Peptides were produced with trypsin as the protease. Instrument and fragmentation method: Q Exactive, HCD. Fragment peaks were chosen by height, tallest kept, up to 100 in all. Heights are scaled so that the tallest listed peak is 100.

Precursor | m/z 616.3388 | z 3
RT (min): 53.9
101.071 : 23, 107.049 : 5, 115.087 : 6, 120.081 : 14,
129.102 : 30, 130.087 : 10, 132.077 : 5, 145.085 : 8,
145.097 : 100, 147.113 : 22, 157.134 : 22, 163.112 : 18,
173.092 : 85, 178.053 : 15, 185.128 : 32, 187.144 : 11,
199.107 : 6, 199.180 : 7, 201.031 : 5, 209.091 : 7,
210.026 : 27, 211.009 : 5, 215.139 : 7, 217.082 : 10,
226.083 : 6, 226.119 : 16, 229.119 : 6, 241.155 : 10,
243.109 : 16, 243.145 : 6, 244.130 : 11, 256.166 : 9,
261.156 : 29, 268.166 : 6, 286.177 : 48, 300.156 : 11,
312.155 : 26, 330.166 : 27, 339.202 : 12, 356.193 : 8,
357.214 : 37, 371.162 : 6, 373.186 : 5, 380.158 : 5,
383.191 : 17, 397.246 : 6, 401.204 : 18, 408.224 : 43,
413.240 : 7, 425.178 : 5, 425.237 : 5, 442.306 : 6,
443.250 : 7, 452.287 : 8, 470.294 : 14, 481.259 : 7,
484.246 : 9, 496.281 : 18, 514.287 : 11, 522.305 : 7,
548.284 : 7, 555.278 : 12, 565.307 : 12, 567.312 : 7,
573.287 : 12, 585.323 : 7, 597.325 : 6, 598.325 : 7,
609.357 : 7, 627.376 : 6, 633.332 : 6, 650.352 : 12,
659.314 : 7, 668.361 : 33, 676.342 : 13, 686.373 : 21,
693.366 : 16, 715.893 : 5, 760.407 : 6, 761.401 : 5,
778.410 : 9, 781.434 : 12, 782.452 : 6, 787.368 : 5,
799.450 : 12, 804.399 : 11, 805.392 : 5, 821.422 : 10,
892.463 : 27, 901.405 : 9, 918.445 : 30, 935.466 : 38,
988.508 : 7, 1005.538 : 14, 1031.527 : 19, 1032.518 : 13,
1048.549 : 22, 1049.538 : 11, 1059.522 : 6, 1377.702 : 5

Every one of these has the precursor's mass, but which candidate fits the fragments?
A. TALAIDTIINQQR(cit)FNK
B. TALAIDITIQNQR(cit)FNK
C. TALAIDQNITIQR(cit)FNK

Final answer: A, TALAIDTIINQQR(cit)FNK. How many b and y ions match? 17 for A, 15 for B and 12 for C.

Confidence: 0.90
Annotated peaks: 101.071 immonium Q; 120.081 immonium F; 129.102 y1-H2O; 130.087 y1-NH3; 145.097 a2; 147.113 y1; 157.134 int(AL-CO); 173.092 b2; 185.128 int(AL); 187.144 int(TI-CO); 215.139 int(TI); 217.082 int(DT); 229.119 int(ID); 243.109 int(NQ); 243.145 y2-H2O; 244.130 y2-NH3; 256.166 int(ALA); 261.156 y2; 268.166 b3-H2O; 286.177 b3; 300.156 int(AID); 312.155 int(IDT-H2O); 330.166 int(IDT); 339.202 b4-H2O; 356.193 int(INQ); 357.214 b4; 401.204 int(AIDT); 408.224 y3; 413.240 int(LAID); 443.250 int(IDTI); 452.287 b5-H2O; 470.294 b5; 548.284 y4-NH3; 565.307 y4; 567.312 b6-H2O; 585.323 b6; 668.361 b7-H2O; 676.342 y5-NH3; 686.373 b7; 693.366 y5; 781.434 y13(2+); 799.450 b8; 804.399 y6-NH3; 821.422 y6; 918.445 y7-NH3; 935.466 y7; 1031.527 y8-NH3; 1048.549 y8; 1377.702 y11